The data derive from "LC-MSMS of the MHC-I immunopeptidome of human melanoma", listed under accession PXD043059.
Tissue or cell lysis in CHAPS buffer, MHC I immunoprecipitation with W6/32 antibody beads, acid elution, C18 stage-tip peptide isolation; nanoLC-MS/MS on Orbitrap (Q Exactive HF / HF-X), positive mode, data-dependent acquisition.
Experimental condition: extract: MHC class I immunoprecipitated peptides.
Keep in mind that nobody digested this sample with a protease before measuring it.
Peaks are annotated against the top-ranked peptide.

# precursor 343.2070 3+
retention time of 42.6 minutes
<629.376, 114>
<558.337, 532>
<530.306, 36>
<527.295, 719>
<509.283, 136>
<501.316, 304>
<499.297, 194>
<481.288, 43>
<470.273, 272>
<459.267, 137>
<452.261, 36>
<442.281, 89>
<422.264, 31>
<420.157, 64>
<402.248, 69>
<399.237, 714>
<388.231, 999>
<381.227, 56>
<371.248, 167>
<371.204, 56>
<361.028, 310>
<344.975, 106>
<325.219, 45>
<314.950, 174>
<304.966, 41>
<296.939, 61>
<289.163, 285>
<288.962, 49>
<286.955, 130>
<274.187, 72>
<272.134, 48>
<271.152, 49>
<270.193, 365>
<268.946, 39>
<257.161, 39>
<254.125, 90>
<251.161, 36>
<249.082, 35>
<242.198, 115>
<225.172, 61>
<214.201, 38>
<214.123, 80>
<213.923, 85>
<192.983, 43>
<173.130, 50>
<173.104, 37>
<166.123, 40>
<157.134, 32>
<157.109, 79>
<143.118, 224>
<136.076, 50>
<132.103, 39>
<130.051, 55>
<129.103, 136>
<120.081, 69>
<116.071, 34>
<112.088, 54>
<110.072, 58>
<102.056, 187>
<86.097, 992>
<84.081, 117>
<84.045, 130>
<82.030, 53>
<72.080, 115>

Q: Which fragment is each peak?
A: {"y2 +RV": 274.187, "y3 +N": 388.231, "y4 +L": 501.316, "y4²⁺": 251.161, "y5 +G": 558.337, "y6 +A": 629.376, "b2 +RL": 270.193, "b3 +E": 399.237, "b4 +A": 470.273, "b5 +G": 527.295, "y2-NH3": 257.161, "y3-NH3": 371.204, "b3-H2O": 381.227, "b4-H2O": 452.261, "b5-H2O": 509.283, "a2": 242.198, "a4": 442.281, "a5": 499.297, "int(NR)": 271.152, "imm V": 72.080, "imm E-H2O": 84.045, "imm L/I": 86.097, "imm E": 102.056, "imm R-NH3": 112.088}

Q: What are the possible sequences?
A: RLEAGLNRV
Probability correct: 99%